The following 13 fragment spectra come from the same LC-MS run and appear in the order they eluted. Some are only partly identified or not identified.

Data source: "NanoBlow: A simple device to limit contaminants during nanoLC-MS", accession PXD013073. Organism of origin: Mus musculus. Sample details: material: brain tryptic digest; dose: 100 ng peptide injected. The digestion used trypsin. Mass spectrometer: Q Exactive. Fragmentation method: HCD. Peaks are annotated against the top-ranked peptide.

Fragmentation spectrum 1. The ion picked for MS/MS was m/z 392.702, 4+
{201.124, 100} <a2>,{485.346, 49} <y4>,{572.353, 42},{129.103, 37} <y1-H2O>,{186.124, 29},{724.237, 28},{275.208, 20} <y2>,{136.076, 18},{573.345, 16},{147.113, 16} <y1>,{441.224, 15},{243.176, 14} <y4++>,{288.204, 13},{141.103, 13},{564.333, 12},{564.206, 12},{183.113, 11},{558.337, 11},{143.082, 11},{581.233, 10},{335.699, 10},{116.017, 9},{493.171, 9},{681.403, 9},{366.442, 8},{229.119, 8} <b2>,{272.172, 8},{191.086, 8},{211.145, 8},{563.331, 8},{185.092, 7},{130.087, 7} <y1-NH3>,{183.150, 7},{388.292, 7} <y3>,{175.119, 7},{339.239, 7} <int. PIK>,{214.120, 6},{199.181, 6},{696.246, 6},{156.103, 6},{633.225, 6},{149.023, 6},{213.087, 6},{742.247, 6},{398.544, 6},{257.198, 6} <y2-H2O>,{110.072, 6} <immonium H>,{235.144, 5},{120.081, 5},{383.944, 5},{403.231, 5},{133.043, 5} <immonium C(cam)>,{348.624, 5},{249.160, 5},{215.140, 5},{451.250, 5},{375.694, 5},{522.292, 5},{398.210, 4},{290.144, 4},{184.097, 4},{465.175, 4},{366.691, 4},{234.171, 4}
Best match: DLEEDHAC(cam)IPIKK
Reliability: fairly high
Share of listed intensity explained: 38%; Organism: Mus musculus

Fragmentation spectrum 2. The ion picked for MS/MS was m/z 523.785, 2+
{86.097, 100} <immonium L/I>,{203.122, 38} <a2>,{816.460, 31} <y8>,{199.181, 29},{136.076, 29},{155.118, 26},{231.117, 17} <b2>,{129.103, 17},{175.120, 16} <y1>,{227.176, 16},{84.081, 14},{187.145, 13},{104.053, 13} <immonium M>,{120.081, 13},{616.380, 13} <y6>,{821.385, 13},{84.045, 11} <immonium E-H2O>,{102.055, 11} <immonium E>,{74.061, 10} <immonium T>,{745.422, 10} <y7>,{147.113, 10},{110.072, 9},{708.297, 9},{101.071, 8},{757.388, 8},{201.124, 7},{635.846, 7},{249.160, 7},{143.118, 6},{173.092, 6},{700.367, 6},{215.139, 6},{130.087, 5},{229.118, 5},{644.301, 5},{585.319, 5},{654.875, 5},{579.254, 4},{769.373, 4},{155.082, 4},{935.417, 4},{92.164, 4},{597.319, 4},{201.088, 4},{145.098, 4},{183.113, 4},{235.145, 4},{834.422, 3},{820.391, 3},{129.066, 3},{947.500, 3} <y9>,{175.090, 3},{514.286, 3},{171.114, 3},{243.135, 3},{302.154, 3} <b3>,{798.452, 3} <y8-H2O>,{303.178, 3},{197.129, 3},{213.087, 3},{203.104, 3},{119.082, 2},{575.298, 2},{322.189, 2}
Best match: VMAEGTAVLR
Reliability: fairly high
Share of listed intensity explained: 44%; Organism: Mus musculus

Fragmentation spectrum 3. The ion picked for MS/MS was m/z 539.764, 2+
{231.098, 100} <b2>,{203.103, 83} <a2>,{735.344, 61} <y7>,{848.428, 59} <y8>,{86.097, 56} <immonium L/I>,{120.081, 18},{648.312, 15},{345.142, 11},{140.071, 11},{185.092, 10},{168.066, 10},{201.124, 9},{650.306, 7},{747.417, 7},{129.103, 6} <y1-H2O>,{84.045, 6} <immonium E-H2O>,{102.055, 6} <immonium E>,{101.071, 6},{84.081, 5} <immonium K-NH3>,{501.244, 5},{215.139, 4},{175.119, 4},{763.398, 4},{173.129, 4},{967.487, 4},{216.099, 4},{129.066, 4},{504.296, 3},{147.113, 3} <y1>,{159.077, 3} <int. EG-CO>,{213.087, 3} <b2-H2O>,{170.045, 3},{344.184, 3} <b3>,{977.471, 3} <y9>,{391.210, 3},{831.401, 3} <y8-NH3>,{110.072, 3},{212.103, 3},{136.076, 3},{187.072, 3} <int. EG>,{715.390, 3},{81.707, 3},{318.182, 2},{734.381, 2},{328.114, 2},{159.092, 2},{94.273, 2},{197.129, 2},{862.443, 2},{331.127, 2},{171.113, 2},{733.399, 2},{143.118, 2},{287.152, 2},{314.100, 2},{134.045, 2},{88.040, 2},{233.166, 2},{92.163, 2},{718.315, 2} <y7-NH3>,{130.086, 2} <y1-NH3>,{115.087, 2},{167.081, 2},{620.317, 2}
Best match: TELVEGESSK
Reliability: medium

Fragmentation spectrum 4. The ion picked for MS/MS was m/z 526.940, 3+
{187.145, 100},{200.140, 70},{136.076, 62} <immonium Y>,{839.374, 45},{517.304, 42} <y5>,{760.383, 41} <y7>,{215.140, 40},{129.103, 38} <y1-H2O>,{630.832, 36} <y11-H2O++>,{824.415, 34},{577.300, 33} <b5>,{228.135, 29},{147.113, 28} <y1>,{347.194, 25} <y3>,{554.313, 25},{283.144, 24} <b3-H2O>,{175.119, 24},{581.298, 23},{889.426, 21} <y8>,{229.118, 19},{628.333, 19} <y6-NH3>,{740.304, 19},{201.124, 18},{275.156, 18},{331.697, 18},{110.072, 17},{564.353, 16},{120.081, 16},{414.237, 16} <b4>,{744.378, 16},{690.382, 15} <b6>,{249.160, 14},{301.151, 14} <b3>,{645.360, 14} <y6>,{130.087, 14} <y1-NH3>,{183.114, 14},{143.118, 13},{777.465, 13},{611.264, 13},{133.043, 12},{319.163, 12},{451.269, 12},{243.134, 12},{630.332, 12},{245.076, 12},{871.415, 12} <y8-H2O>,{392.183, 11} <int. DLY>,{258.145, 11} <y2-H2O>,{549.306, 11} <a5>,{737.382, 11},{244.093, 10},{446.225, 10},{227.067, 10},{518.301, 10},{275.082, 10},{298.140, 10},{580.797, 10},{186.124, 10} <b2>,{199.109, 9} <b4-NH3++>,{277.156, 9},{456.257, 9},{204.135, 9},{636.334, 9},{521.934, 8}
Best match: GKDLYLEDQGLAEK
Reliability: high
Share of listed intensity explained: 39%; Organism: Mus musculus
Looks chimeric with: NLSTFAVDGK/2 at m/z 526.28, with 204.135 is y2; 228.135 is b2; 319.163 is y3; 636.334 is y6; 737.382 is y7; 824.415 is y8

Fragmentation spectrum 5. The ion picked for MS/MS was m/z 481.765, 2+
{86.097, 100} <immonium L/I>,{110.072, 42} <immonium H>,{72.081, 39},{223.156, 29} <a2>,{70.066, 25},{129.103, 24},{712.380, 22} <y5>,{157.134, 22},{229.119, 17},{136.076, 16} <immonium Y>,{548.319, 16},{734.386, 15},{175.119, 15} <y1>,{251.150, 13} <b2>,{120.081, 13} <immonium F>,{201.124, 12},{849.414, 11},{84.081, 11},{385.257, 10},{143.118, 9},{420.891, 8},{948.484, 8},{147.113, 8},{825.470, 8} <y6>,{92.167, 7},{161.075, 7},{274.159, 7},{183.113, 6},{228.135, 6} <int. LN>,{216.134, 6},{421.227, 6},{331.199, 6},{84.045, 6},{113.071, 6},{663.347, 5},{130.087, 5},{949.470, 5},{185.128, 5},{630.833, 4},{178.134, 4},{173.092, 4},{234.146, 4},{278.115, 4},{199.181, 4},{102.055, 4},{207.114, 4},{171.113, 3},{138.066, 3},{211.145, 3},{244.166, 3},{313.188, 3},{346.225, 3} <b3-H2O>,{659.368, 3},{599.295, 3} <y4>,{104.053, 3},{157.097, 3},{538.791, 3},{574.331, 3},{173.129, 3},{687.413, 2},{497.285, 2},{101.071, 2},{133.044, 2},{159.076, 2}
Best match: HILNFYR
Reliability: fairly high
Share of listed intensity explained: 41%; Organism: Mus musculus
Looks chimeric with: LDADYPLR/2 at m/z 481.75, with 229.119 is b2; 385.257 is y3; 548.319 is y4; 663.347 is y5; 734.386 is y6; 849.414 is y7

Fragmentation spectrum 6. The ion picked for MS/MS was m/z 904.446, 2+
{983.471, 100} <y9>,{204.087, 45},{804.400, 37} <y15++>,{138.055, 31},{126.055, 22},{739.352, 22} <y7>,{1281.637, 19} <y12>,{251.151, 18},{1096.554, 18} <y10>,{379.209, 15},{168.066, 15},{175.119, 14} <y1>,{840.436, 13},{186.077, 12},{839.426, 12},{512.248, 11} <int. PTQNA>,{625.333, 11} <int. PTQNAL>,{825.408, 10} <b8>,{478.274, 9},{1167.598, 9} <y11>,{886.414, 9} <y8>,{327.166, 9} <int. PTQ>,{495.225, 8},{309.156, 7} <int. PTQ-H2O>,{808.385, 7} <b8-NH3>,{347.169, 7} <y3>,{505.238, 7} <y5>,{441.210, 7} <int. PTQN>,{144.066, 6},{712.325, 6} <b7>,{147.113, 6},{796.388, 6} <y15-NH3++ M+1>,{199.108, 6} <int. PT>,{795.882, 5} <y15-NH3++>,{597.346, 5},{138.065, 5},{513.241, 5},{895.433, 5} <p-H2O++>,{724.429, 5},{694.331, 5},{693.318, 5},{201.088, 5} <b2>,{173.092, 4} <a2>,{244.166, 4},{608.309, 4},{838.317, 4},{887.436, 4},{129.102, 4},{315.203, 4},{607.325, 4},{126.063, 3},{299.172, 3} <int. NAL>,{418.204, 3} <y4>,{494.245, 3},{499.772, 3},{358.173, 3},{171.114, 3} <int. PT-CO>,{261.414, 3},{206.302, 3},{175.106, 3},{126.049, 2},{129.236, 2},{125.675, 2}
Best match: AEPTQNALPFPHSAGDR
Reliability: high
Share of listed intensity explained: 54%; Organism: Mus musculus

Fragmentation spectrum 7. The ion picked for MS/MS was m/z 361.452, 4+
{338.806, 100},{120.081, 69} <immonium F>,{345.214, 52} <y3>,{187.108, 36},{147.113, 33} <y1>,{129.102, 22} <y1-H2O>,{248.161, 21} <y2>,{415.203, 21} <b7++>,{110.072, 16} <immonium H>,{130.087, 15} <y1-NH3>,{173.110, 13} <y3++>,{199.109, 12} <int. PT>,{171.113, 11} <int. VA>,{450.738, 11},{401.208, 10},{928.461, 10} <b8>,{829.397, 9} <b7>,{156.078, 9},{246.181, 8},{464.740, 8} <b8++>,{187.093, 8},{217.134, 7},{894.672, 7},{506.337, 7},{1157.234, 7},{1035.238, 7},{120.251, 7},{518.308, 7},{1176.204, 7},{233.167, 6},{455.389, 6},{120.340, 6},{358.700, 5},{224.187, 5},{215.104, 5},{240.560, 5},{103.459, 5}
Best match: KDHPFGFVAVPTK
Reliability: fairly high
Share of listed intensity explained: 52%; Organism: Mus musculus

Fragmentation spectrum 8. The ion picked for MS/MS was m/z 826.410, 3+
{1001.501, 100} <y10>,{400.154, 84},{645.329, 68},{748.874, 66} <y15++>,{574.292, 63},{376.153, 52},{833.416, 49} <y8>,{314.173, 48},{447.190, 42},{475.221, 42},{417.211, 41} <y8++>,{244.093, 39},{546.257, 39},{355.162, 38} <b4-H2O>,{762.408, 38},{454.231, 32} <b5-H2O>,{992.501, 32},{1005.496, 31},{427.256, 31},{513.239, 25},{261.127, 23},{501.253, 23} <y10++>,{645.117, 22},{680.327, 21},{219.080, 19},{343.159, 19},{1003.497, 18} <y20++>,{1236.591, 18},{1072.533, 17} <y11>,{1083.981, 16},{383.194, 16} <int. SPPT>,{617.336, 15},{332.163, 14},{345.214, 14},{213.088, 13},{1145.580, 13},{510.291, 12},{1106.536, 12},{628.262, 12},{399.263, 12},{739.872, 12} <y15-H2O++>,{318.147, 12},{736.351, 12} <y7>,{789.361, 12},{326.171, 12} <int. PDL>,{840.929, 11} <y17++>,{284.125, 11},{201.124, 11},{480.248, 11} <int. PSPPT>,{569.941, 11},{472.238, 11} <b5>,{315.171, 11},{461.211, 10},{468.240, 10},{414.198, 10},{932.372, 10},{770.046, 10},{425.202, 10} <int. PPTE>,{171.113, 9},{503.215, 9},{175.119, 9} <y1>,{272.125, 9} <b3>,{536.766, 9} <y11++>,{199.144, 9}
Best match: AAETVPDLPSPPTEAPAPASNTSTR
Reliability: fairly high
Share of listed intensity explained: 33%; Organism: Mus musculus

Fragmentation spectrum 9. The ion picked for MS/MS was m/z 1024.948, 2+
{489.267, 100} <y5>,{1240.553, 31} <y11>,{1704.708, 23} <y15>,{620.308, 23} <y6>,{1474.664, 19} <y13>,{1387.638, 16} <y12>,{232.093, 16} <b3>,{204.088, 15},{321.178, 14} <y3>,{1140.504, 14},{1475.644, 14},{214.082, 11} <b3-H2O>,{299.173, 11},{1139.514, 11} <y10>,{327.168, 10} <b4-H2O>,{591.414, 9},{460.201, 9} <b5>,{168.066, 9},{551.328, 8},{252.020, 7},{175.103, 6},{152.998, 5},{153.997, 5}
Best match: SGSIDDSFTDFQEMPASSK
Reliability: high
Share of listed intensity explained: 74%; Organism: Mus musculus

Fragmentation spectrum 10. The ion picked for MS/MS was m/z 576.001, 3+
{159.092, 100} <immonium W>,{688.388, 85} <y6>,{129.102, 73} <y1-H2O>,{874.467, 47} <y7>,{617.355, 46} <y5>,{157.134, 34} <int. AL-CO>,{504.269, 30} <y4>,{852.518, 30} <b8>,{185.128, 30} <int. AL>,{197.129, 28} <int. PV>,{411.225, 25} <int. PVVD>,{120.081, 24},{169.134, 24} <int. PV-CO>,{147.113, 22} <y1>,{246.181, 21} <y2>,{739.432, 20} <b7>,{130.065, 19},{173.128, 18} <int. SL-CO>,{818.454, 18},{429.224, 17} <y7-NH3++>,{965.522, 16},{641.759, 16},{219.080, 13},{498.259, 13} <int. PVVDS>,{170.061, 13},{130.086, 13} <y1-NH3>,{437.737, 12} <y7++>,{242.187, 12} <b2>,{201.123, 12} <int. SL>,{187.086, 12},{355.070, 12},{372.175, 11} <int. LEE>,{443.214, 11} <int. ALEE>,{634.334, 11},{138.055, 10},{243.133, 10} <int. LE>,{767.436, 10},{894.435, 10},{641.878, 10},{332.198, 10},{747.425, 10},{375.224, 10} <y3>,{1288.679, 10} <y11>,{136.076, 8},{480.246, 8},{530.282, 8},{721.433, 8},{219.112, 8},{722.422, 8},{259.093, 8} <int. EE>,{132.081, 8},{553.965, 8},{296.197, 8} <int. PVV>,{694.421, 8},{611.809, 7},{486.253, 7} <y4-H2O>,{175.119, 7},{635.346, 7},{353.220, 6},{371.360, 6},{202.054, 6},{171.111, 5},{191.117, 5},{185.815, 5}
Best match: IKPVVDSLWALEEVK
Reliability: high
Share of listed intensity explained: 70%

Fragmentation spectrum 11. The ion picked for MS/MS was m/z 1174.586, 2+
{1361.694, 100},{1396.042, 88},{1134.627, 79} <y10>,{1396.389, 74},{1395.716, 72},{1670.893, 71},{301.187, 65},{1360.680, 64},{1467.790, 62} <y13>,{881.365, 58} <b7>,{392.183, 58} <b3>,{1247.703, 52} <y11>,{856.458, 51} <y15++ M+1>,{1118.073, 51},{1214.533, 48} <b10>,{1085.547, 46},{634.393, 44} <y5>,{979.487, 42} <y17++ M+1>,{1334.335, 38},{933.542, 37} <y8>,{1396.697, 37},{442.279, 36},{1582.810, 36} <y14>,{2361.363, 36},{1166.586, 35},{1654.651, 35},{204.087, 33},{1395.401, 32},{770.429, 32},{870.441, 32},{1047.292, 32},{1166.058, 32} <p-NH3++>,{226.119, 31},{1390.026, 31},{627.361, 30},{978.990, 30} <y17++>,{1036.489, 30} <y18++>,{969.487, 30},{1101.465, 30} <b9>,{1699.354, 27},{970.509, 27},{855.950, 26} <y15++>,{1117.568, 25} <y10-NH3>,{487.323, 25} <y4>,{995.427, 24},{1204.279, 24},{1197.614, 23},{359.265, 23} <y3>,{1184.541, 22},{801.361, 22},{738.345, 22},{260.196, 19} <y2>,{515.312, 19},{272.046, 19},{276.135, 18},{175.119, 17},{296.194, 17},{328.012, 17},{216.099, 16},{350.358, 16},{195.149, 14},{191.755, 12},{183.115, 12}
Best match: IYDMDKDGYISNGELFQVLK
Reliability: high
Share of listed intensity explained: 35%; Organism: Mus musculus

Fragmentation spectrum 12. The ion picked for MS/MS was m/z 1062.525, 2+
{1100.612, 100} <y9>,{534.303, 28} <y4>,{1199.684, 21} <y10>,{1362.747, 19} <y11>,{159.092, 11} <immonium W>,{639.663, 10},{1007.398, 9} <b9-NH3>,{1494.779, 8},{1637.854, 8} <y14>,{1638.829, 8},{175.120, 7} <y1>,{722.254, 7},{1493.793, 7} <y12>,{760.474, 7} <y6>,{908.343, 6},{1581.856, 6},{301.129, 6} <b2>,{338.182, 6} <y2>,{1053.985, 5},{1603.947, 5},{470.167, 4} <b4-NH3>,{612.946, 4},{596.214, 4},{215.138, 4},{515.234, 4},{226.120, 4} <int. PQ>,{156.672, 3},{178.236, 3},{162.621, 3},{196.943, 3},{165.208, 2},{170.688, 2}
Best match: WNGEGSMYVPQDLLPVYR
Reliability: high
Share of listed intensity explained: 73%; Organism: Mus musculus

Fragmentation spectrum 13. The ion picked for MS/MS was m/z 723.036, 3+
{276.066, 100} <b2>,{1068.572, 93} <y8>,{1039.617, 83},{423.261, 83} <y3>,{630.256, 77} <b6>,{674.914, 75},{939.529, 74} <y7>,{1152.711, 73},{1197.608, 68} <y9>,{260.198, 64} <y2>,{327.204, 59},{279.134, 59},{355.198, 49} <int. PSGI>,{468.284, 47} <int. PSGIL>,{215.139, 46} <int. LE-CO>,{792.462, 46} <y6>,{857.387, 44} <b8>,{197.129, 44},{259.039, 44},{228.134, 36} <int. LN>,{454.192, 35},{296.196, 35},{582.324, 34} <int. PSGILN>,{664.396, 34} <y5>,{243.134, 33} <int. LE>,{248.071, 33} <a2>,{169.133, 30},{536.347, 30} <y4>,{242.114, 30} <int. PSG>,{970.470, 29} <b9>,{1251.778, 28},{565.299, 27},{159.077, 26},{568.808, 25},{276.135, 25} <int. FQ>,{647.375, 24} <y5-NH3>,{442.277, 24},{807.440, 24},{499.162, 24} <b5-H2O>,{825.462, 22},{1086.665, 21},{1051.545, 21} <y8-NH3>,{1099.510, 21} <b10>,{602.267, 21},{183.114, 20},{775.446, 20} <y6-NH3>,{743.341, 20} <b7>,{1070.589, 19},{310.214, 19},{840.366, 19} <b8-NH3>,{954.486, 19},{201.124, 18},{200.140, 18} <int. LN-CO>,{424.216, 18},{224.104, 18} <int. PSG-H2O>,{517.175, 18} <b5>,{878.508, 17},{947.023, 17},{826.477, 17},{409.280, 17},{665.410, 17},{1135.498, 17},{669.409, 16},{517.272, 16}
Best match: DC(cam)PSGILNLEEFQQLYIK
Reliability: high
Share of listed intensity explained: 56%; Organism: Mus musculus